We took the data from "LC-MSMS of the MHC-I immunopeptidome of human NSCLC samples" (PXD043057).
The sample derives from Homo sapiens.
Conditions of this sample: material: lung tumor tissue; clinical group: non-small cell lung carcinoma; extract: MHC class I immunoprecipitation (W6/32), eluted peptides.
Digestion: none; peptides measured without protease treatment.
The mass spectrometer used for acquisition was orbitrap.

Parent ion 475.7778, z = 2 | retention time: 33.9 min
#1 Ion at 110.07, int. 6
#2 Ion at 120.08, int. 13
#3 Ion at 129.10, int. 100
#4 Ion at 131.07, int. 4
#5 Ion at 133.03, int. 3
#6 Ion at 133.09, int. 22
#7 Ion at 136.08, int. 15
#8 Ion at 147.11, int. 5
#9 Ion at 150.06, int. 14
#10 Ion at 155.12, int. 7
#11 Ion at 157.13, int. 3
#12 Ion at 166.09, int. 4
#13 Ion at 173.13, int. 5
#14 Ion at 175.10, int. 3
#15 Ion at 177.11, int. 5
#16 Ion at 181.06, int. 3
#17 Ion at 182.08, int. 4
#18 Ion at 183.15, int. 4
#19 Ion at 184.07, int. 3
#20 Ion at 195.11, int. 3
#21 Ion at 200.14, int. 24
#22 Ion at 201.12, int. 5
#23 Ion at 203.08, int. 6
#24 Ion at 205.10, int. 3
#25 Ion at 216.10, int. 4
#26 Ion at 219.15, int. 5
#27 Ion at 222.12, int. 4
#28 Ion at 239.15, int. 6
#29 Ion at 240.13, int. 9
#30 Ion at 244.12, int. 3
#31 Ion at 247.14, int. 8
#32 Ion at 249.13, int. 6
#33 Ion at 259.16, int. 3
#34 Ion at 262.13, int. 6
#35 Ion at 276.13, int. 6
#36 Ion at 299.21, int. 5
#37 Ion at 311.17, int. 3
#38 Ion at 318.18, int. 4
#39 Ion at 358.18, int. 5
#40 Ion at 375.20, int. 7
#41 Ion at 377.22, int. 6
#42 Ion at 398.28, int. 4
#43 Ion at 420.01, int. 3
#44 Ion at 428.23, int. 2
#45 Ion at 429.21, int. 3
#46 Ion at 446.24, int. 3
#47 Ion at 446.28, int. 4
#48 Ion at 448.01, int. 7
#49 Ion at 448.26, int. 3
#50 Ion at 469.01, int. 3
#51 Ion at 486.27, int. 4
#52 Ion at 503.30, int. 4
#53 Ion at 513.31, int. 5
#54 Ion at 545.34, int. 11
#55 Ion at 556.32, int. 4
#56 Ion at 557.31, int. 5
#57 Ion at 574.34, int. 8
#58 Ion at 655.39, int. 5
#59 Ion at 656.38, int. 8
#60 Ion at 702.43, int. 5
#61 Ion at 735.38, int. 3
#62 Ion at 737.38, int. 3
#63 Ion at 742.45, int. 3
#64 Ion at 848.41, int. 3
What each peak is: 150.06: y1 +M | 249.13: y2 +V | 377.22: y3 +K | 448.26: y4 +A | 503.30: b4 | 574.34: b5 +A | 702.43: b6 +K | 239.15: b2-18 | 240.13: b2-17 | 486.27: b4-17 | 556.32: b5-18 | 557.31: b5-17 | 120.08: imm F
Putative IDs:
1. KQFVAKVM (99%)
Molecular formula: C44H75N11O10S | Precursor neutral mass: 949.541 Da | Order taken from the database: K1-V4